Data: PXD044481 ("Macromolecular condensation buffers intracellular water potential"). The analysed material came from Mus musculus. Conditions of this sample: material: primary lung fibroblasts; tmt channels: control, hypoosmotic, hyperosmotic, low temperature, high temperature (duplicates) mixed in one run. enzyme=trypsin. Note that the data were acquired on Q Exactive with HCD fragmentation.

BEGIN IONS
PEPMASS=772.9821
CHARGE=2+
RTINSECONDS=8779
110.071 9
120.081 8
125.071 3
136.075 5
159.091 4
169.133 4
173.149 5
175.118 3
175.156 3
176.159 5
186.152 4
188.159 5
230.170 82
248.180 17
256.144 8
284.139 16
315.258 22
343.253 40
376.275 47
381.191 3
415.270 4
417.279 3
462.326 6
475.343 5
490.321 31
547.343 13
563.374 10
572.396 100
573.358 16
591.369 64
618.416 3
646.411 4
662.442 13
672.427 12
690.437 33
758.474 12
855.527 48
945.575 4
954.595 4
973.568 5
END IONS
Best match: (+229.16)-LFTVPWPVK(+229.16), very strong
Chemical formula: C72[13C]8H123N13[15N]2O15
Mass error: -2.3 ppm
Matched intensity: 87%
Cleavages seen: 8 of 8
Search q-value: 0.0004
Protein: Alpha-ketoglutarate-dependent dioxygenase FTO (Fto, Q8BGW1)
Residues: 113-121
Species: Mus musculus
Order not fixed by the main ion series: none
Fragment assignments:
immonium F 120.081
immonium W 159.091
intact tag 230.170
internal PW-CO 256.144
internal PW 284.139
a(1) 315.258
b(1) 343.253
y(1) 376.275
internal PWP 381.191
a(2) 462.326
y(2) 475.343
b(2) 490.321
a(3) 563.374
y(3) 572.396
b(3)-H2O 573.358
b(3) 591.369
a(4) 662.442
b(4)-H2O 672.427
b(4) 690.437
y(4) 758.474
y(5) 855.527
a(6) 945.575
y(6) 954.595
b(6) 973.568